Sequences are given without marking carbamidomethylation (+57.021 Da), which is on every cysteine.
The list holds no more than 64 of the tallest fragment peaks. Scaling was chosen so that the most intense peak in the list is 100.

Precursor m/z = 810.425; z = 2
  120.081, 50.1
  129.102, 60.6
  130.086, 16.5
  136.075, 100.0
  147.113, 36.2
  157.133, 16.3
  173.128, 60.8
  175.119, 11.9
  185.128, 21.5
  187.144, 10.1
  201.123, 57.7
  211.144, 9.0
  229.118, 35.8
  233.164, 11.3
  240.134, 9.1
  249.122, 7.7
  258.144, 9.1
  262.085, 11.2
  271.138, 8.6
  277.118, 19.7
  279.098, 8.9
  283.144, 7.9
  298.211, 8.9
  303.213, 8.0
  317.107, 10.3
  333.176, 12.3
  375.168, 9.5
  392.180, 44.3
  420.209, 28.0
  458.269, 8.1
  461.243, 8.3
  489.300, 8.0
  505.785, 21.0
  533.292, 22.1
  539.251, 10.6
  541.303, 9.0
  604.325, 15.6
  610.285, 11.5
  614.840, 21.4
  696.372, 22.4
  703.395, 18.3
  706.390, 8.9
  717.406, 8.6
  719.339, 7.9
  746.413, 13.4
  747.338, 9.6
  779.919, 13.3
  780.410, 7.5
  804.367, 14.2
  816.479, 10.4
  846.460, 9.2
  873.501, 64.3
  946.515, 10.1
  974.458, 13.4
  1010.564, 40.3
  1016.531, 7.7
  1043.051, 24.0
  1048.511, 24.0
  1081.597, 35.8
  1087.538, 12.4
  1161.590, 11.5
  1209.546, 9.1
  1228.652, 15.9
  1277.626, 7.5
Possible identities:
1) DLYFAHGLGILSGEK	99%
PTMs: none
Formula: C75H114N18O22
Matched intensity: 63%
Bond coverage: 12 of 14
Source protein: Protein-glutamine gamma-glutamyltransferase (tgl, A0ABN3ZEE8)
Location: 195-209
Species: Bacillus atrophaeus
Measured neutral mass: 1618.835 Da
Residues whose order the peaks leave open: D1-L2, G13-E14
What each peak is:
| m/z | ion |
|---|---|
| 120.081 | immonium F |
| 129.102 | y1-H2O |
| 130.086 | y1-NH3 |
| 136.075 | immonium Y |
| 147.113 | y1 |
| 201.123 | a2 |
| 229.118 | b2 |
| 258.144 | y2-H2O |
| 333.176 | y3 |
| 392.180 | b3 |
| 420.209 | y4 |
| 505.785 | y10++ |
| 533.292 | y5 |
| 539.251 | b4 |
| 541.303 | y11++ |
| 610.285 | b5 |
| 614.840 | y12++ |
| 696.372 | y13++ |
| 703.395 | y7 |
| 747.338 | b6 |
| 804.367 | b7 |
| 816.479 | y8 |
| 873.501 | y9 |
| 974.458 | b9 |
| 1010.564 | y10 |
| 1081.597 | y11 |
| 1228.652 | y12 |

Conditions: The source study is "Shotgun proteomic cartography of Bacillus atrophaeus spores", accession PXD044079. Source species: Bacillus atrophaeus ATCC 9372. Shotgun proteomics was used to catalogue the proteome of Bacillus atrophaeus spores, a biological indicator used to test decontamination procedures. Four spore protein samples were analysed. Sample conditions: strain: ATCC 9372; material: spores; extract: SDS-PAGE single band, trypsin digest. For digestion, trypsin was used. Spectra were acquired on Q Exactive HF.